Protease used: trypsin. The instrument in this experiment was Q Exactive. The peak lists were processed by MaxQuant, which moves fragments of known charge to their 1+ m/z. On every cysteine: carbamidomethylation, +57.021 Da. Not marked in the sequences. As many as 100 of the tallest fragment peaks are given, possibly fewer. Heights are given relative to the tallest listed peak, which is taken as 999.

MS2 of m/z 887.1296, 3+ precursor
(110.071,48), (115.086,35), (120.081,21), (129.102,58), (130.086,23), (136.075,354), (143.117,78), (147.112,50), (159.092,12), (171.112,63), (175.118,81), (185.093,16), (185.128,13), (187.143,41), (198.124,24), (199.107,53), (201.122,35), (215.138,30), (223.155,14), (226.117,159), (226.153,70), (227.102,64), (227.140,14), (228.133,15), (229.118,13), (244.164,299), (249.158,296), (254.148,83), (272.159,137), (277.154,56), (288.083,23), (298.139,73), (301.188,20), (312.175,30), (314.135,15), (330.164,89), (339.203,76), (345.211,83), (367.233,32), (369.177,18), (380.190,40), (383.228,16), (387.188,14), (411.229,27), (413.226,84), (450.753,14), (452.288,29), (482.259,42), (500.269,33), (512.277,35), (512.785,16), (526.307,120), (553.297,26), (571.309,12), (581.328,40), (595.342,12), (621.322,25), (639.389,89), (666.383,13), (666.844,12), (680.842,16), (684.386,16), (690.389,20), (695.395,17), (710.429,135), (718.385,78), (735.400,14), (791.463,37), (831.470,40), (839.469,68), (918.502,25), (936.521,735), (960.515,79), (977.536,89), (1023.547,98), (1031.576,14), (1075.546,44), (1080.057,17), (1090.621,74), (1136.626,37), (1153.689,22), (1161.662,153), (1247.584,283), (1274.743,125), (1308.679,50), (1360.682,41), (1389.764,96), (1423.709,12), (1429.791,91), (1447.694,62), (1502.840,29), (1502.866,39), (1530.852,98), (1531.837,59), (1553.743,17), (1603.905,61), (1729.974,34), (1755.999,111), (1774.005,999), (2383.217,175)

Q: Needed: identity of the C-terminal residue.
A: That is arginine (R).

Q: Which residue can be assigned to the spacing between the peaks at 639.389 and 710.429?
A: The residue mass of alanine (A) is 71.037, which matches the gap of 71.040.

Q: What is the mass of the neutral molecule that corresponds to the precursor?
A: 2658.367 Da, i.e. (m/z − 1.00728) × 3.

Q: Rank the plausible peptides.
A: {"YLPQLLEHIEN[Deamidated]GDLSPEAIITHR": "95%"}

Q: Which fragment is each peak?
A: [(110.071, "immonium H"), (136.075, "immonium Y"), (175.118, "y1"), (249.158, "a2"), (277.154, "b2"), (288.083, "N[Deamidated]GD internal"), (298.139, "PEA internal"), (312.175, "y2"), (314.135, "SPE internal"), (339.203, "LPQ internal"), (380.190, "LEH internal"), (411.229, "y7-H2O^2"), (413.226, "y3"), (512.277, "y9^2"), (526.307, "y4"), (581.328, "PQLLE internal"), (639.389, "y5"), (710.429, "y6"), (718.385, "PQLLEH internal"), (839.469, "y7"), (918.502, "y8-H2O"), (936.521, "y8"), (1023.547, "y9"), (1136.626, "y10"), (1308.679, "y12"), (1423.709, "y13"), (2383.217, "y21")]